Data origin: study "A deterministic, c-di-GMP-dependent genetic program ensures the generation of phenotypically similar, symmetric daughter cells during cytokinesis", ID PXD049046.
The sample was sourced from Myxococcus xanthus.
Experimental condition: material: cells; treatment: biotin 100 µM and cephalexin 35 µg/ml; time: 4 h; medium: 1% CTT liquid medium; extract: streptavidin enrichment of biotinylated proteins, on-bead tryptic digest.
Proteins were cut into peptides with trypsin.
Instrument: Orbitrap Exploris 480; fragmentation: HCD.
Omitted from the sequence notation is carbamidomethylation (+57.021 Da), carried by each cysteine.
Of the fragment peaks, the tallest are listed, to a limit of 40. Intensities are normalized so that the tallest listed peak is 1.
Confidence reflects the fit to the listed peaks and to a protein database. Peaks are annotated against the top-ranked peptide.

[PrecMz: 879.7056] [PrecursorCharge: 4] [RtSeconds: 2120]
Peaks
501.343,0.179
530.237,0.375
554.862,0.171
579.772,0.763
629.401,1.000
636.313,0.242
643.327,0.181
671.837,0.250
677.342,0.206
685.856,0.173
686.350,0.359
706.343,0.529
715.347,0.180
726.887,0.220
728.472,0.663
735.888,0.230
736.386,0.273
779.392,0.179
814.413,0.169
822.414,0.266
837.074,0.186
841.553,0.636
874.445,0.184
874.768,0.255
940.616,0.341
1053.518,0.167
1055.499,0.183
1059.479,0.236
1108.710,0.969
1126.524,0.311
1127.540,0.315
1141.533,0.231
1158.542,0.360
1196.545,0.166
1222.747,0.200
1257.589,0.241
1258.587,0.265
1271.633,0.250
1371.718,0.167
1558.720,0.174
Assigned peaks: 501.343 = y5, 629.401 = y7, 728.472 = y8, 841.553 = y9, 940.616 = y10, 1108.710 = y12, 554.862 = y12++, 1222.747 = y13, 1059.479 = b10, 530.237 = b10++, 1158.542 = b11, 579.772 = b11++, 1271.633 = b12, 636.313 = b12++, 671.837 = b13++, 715.347 = b14++, 822.414 = b16++, 706.343 = b14-H2O++
Proposed peptide: QSYQMGHGAVVIASITSCTNTSNPAVLVGAGILAK, 0.90
Modifications: only the fixed ones
Calculated monoisotopic mass: 3514.7912 Da
Intensity explained: 61%
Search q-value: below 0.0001
Protein match: Aconitate hydratase (BHS09_06725, A0AAE6KQZ1)
Taxon: Myxococcus xanthus
Neutral mass: 3514.793 Da